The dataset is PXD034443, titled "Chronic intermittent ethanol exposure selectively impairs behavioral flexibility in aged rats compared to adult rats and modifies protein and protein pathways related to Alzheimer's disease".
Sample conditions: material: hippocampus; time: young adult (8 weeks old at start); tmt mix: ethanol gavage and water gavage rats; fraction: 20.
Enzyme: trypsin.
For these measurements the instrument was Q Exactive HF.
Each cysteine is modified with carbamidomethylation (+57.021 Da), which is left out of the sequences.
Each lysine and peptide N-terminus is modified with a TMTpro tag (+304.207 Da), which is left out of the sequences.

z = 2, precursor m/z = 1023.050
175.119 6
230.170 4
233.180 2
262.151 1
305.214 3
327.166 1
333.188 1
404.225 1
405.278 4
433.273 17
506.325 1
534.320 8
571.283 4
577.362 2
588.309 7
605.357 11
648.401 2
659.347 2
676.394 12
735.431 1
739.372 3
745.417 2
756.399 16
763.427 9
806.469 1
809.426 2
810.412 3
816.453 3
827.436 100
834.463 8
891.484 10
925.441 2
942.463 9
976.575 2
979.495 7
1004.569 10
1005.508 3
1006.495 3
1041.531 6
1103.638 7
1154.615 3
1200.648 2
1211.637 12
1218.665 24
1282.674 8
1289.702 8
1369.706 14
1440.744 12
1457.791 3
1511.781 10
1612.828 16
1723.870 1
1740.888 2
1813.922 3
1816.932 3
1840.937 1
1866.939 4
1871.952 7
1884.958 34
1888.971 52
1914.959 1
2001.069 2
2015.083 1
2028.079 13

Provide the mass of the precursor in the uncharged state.
From (m/z − 1.00728) × 2 we get 2044.085 Da.

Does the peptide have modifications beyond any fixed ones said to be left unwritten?
No, none to report.

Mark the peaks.
175.119  y1 +R
262.151  y2 +S
333.188  y3 +A
404.225  y4 +A
588.309  y6 +PS
659.347  y7 +A
756.399  y8 +P
827.436  y9 +A
942.463  y10 +D
1041.531  y11 +V
1154.615  y12 +L
1211.637  y13 +G
1282.674  y14 +A
1369.706  y15 +S
1440.744  y16 +A
1511.781  y17 +A
1612.828  y18 +T
433.273  b1 +Q
534.320  b2 +T
605.357  b3 +A
676.394  b4 +A
763.427  b5 +S
834.463  b6 +A
891.484  b7 +G
1004.569  b8 +L
1103.638  b9 +V
1218.665  b10 +D
1289.702  b11 +A
1457.791  b13 +PA
571.283  y6-NH3
739.372  y8-NH3
809.426  y9-H2O
810.412  y9-NH3
925.441  y10-NH3
745.417  b5-H2O
816.453  b6-H2O
1200.648  b10-H2O
405.278  a1
506.325  a2
577.362  a3
648.401  a4
735.431  a5
806.469  a6
976.575  a8
327.166  internal APSA
305.214  whole tag

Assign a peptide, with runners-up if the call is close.
QTAASAGLVDAPAPSAASR (confident, 99%)

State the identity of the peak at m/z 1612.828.
The ion y18 accounts for m/z 1612.828: the last 18 residues (TAASAGLVDAPAPSAASR), charge 1+.

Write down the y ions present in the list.
y1, y2, y3, y4, y6, y7, y8, y9, y10, y11, y12, y13, y14, y15, y16, y17 and y18.

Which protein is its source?
Synapsin-2 (Syn2, Q63537), residues 94 to 112.